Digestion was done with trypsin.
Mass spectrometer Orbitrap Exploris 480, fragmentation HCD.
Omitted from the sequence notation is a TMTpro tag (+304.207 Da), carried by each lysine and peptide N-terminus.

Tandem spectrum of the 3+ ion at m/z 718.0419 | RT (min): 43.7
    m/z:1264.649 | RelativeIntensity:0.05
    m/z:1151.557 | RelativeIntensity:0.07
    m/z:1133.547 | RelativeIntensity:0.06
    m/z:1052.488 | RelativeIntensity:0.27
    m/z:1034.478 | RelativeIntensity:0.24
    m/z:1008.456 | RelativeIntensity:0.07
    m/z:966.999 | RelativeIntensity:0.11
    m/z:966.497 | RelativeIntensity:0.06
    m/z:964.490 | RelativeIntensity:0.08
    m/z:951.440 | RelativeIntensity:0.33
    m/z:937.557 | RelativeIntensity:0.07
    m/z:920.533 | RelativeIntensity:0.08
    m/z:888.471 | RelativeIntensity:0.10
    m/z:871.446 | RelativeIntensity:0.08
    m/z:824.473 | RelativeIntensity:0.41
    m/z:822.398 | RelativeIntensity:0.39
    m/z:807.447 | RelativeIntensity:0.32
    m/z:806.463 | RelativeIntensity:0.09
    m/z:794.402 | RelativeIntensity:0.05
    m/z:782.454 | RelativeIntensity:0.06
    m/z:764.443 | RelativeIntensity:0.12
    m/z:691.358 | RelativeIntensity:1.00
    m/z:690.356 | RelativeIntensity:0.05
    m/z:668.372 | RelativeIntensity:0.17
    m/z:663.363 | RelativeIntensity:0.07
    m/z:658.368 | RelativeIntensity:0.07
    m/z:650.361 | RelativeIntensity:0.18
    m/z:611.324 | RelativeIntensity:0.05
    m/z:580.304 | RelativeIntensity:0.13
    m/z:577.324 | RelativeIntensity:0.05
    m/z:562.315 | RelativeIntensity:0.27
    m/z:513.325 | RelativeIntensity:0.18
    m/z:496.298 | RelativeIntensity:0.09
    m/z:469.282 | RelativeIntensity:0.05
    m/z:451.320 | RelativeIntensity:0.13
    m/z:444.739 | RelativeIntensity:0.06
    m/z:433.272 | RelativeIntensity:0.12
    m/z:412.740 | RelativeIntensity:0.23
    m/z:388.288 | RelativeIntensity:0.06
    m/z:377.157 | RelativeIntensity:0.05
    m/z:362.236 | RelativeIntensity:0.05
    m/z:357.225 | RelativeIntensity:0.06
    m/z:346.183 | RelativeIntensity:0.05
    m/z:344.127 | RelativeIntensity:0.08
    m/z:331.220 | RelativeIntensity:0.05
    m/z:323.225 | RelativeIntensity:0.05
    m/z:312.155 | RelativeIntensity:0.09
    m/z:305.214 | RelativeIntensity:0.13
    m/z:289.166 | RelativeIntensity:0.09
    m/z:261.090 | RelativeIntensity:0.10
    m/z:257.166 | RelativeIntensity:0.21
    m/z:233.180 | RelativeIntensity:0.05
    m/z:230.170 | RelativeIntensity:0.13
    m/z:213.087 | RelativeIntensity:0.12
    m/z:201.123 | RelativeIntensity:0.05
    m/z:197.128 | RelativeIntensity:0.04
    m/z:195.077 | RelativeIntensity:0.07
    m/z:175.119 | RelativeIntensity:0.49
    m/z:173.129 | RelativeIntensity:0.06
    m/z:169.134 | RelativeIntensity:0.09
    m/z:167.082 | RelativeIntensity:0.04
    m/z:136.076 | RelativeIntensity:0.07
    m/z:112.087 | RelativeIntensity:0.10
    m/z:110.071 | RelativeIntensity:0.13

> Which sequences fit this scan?
GAEEMETVIPVDVM(ox)RR
Chance of being right: 0.99

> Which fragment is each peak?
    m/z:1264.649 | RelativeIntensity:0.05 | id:b9
    m/z:1151.557 | RelativeIntensity:0.07 | id:b8
    m/z:1133.547 | RelativeIntensity:0.06 | id:b8-H2O
    m/z:1052.488 | RelativeIntensity:0.27 | id:b7
    m/z:1034.478 | RelativeIntensity:0.24 | id:b7-H2O
    m/z:1008.456 | RelativeIntensity:0.07 | id:unknown
    m/z:966.999 | RelativeIntensity:0.11 | id:unknown
    m/z:966.497 | RelativeIntensity:0.06 | id:unknown
    m/z:964.490 | RelativeIntensity:0.08 | id:unknown
    m/z:951.440 | RelativeIntensity:0.33 | id:b6
    m/z:937.557 | RelativeIntensity:0.07 | id:y8-CH4SO
    m/z:920.533 | RelativeIntensity:0.08 | id:unknown
    m/z:888.471 | RelativeIntensity:0.10 | id:y7
    m/z:871.446 | RelativeIntensity:0.08 | id:y7-NH3
    m/z:824.473 | RelativeIntensity:0.41 | id:y7-CH4SO
    m/z:822.398 | RelativeIntensity:0.39 | id:b5
    m/z:807.447 | RelativeIntensity:0.32 | id:unknown
    m/z:806.463 | RelativeIntensity:0.09 | id:unknown
    m/z:794.402 | RelativeIntensity:0.05 | id:a5
    m/z:782.454 | RelativeIntensity:0.06 | id:unknown
    m/z:764.443 | RelativeIntensity:0.12 | id:unknown
    m/z:691.358 | RelativeIntensity:1.00 | id:b4
    m/z:690.356 | RelativeIntensity:0.05 | id:unknown
    m/z:668.372 | RelativeIntensity:0.17 | id:unknown
    m/z:663.363 | RelativeIntensity:0.07 | id:a4
    m/z:658.368 | RelativeIntensity:0.07 | id:unknown
    m/z:650.361 | RelativeIntensity:0.18 | id:unknown
    m/z:611.324 | RelativeIntensity:0.05 | id:unknown
    m/z:580.304 | RelativeIntensity:0.13 | id:unknown
    m/z:577.324 | RelativeIntensity:0.05 | id:y4
    m/z:562.315 | RelativeIntensity:0.27 | id:b3
    m/z:513.325 | RelativeIntensity:0.18 | id:y4-CH4SO
    m/z:496.298 | RelativeIntensity:0.09 | id:unknown
    m/z:469.282 | RelativeIntensity:0.05 | id:unknown
    m/z:451.320 | RelativeIntensity:0.13 | id:unknown
    m/z:444.739 | RelativeIntensity:0.06 | id:y7^2+
    m/z:433.272 | RelativeIntensity:0.12 | id:b2
    m/z:412.740 | RelativeIntensity:0.23 | id:y7-CH4SO^2+
    m/z:388.288 | RelativeIntensity:0.06 | id:unknown
    m/z:377.157 | RelativeIntensity:0.05 | id:unknown
    m/z:362.236 | RelativeIntensity:0.05 | id:b1
    m/z:357.225 | RelativeIntensity:0.06 | id:unknown
    m/z:346.183 | RelativeIntensity:0.05 | id:unknown
    m/z:344.127 | RelativeIntensity:0.08 | id:unknown
    m/z:331.220 | RelativeIntensity:0.05 | id:y2
    m/z:323.225 | RelativeIntensity:0.05 | id:unknown
    m/z:312.155 | RelativeIntensity:0.09 | id:internal-PVD
    m/z:305.214 | RelativeIntensity:0.13 | id:cleaved tag
    m/z:289.166 | RelativeIntensity:0.09 | id:y4^2+
    m/z:261.090 | RelativeIntensity:0.10 | id:internal-EM
    m/z:257.166 | RelativeIntensity:0.21 | id:y4-CH4SO^2+
    m/z:233.180 | RelativeIntensity:0.05 | id:unknown
    m/z:230.170 | RelativeIntensity:0.13 | id:unknown
    m/z:213.087 | RelativeIntensity:0.12 | id:unknown
    m/z:201.123 | RelativeIntensity:0.05 | id:internal-TV
    m/z:197.128 | RelativeIntensity:0.04 | id:internal-PV
    m/z:195.077 | RelativeIntensity:0.07 | id:unknown
    m/z:175.119 | RelativeIntensity:0.49 | id:y1
    m/z:173.129 | RelativeIntensity:0.06 | id:internal-TV-CO
    m/z:169.134 | RelativeIntensity:0.09 | id:internal-PV-CO
    m/z:167.082 | RelativeIntensity:0.04 | id:unknown
    m/z:136.076 | RelativeIntensity:0.07 | id:unknown
    m/z:112.087 | RelativeIntensity:0.10 | id:imm R-NH3
    m/z:110.071 | RelativeIntensity:0.13 | id:unknown

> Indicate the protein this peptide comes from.
Parkinson disease protein 7 (PARK7, Q99497), residues 13 to 28.

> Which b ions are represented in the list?
b1, b2, b3, b4, b5, b6, b7, b8 and b9.

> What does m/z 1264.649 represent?
It is b9 at m/z 1264.649: the first 9 residues (GAEEMETVI), charge 1+.